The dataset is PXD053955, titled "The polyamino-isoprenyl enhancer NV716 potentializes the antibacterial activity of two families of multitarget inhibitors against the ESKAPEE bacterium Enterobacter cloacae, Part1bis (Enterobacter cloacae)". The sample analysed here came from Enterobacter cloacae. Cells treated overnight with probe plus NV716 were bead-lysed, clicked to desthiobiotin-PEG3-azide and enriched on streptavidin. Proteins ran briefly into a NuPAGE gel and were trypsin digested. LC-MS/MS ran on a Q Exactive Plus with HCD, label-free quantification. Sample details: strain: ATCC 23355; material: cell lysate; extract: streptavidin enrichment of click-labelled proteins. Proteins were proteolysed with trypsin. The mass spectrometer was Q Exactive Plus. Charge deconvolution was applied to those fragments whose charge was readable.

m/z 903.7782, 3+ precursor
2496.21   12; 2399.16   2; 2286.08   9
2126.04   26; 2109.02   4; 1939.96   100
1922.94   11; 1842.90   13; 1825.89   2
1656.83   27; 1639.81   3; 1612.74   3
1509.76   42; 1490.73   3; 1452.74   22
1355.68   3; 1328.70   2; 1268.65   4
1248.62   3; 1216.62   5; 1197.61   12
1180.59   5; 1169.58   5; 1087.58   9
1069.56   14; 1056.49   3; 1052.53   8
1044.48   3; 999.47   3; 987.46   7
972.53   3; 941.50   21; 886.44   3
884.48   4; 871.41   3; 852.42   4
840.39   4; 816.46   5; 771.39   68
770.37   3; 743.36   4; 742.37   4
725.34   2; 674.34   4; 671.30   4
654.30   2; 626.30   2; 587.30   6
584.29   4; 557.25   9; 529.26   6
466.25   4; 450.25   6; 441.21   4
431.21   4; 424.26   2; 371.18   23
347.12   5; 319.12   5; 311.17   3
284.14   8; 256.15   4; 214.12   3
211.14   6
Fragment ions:
| m/z | ion |
|---|---|
| 450.25 | y4 |
| 587.30 | y5 +H |
| 674.34 | y6 +S |
| 771.39 | y7 +P |
| 884.48 | y8 +L |
| 941.50 | y9 +G |
| 1069.56 | y10 +Q |
| 1197.61 | y11 +Q |
| 1268.65 | y12 +A |
| 1355.68 | y13 +S |
| 1452.74 | y14 +P |
| 1509.76 | y15 +G |
| 1656.83 | y16 +F |
| 1842.90 | y17 +W |
| 1939.96 | y18 +P |
| 2126.04 | y19 +W |
| 2286.08 | y20 +C(cam) |
| 2399.16 | y21 +I |
| 2496.21 | y22 +P |
| 1248.62 | y22^2 |
| 214.12 | b3 +GGV |
| 311.17 | b4 +P |
| 424.26 | b5 +I |
| 584.29 | b6 +C(cam) |
| 770.37 | b7 +W |
| 1052.53 | y10-17 |
| 1180.59 | y11-17 |
| 1639.81 | y16-17 |
| 1825.89 | y17-17 |
| 1922.94 | y18-17 |
| 2109.02 | y19-17 |
| 742.37 | a7 |
| 211.14 | internal PI |
| 256.15 | internal WP-28 |
| 284.14 | internal WP |
| 319.12 | internal C(cam)W-28 |
| 347.12 | internal C(cam)W |
| 371.18 | internal PIC(cam) |
| 431.21 | internal PWF |
| 557.25 | internal PIC(cam)W |
| 654.30 | internal PIC(cam)WP |
| 840.39 | internal PIC(cam)WPW |
Best match: GGVPIC(cam)WPWFGPSAQQGLPSHGFAR [0.99]
Modified residues: carbamidomethylation on C6
Formula: C126H177N35O31S
Precursor mass error: +2.1 ppm
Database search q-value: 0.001